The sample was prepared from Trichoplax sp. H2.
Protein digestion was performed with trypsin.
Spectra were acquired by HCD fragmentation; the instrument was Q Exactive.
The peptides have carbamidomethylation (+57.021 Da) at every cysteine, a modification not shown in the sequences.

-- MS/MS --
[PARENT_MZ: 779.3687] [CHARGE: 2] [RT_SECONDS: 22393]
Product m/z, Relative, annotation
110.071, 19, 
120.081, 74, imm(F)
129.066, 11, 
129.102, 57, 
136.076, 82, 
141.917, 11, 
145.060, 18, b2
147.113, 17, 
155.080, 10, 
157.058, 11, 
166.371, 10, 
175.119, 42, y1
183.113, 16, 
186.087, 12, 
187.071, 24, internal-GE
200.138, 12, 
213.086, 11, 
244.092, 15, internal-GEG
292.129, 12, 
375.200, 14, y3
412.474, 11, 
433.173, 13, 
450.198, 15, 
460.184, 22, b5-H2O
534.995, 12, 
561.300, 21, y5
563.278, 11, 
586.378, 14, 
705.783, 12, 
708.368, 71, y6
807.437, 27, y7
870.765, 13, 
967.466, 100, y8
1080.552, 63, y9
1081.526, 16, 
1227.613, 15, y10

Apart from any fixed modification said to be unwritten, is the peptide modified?
None to report.

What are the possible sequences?
SGEGFLCVFSVAER
Estimated probability: 99%

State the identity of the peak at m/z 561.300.
Peak m/z 561.300 -> y5: the last 5 residues (SVAER), charge 1+.

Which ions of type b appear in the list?
b2.

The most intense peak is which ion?
That peak, m/z 967.466, is y8: the last 8 residues (CVFSVAER), charge 1+.